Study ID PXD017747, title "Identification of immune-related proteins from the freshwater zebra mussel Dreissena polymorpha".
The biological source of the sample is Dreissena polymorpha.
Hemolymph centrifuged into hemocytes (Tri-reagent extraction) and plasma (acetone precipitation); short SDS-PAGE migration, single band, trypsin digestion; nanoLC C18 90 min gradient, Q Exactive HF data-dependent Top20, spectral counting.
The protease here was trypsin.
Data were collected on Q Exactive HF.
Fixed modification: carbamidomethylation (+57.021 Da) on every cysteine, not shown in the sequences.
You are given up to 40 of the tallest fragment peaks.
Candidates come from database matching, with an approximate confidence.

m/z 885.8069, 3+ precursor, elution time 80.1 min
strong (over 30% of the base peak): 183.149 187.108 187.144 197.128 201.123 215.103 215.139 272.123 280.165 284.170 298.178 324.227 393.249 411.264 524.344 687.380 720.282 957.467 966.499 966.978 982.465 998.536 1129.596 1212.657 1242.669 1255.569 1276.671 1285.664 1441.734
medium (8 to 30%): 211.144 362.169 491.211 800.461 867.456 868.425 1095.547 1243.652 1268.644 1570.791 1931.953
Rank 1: SLPVTIIPTYENDTLISWNTLHK
Conf.: strong
Modifications: none | Theoretical neutral mass: 2654.3956 Da | Share of listed intensity explained: 39% | Bond coverage: 8 of 22 | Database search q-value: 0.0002 | Species: Dreissena polymorpha
Peak annotations: b2 at 201.123, b3-18 at 280.165, y2 at 284.170, b3 at 298.178, int. IIP at 324.227, int. PTY at 362.169, int. PTYE at 491.211, int. PVTII at 524.344, int. PTYEND at 720.282, y7-18 at 867.456, y7-17 at 868.425, y16-18^2+ at 957.467, y8 at 998.536, y10 at 1212.657, y12 at 1441.734, y13 at 1570.791, y16 at 1931.953